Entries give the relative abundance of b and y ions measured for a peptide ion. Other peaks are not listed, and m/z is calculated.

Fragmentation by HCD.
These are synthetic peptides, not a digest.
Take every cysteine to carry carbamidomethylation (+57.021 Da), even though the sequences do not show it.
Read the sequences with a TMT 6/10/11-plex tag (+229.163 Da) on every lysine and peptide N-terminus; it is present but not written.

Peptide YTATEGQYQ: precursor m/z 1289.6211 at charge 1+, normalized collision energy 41
147.08 12 y1
310.14 7 y2
393.23 100 b1
494.28 96 b2
565.32 64 b3
666.37 34 b4
795.41 26 b5
852.43 18 b6
980.49 6 b7

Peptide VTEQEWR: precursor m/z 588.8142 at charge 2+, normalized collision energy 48
175.12 100 y1
329.24 56 b1
361.20 92 y2
430.29 31 b2
490.24 3 y3
559.33 57 b3
618.30 15 y4
687.39 32 b4
747.34 5 y5
816.43 12 b5
848.39 10 y6

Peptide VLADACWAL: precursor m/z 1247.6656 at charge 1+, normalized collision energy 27
329.24 27 b1
389.22 2 y3
442.32 30 b2
513.36 30 b3
549.25 1 y4
628.39 100 b4
699.42 48 b5
859.45 77 b6
919.43 6 y8
1045.53 64 b7
1116.57 80 b8

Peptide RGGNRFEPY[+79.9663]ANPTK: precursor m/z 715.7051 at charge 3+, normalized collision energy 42
287.69 8 y3^2
307.68 2 b4^2
376.28 51 y1
385.73 41 b5^2
386.27 10 b1
443.29 3 b2
459.27 15 b6^2
477.32 19 y2
500.31 4 b3
523.79 88 b7^2
550.27 4 y7^2
572.31 3 b8^2
574.38 100 y3
614.36 8 b4
688.42 23 y4
693.83 4 b9^2
729.35 3 b10^2
759.46 14 y5
766.38 4 y10^2
770.46 3 b5
786.37 15 b11^2
1046.57 4 b7
1099.54 24 y7

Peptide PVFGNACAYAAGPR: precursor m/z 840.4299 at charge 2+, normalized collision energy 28
175.12 24 y1
272.17 12 y2
400.23 15 y4
426.29 100 b2
573.36 57 b3
630.38 16 b4
744.42 15 b5
815.46 17 b6
865.40 18 y8
936.44 17 y9
1046.53 19 b8
1107.50 59 y11
1209.59 17 b9
1254.57 51 y12
1280.63 20 b10
1351.67 15 b11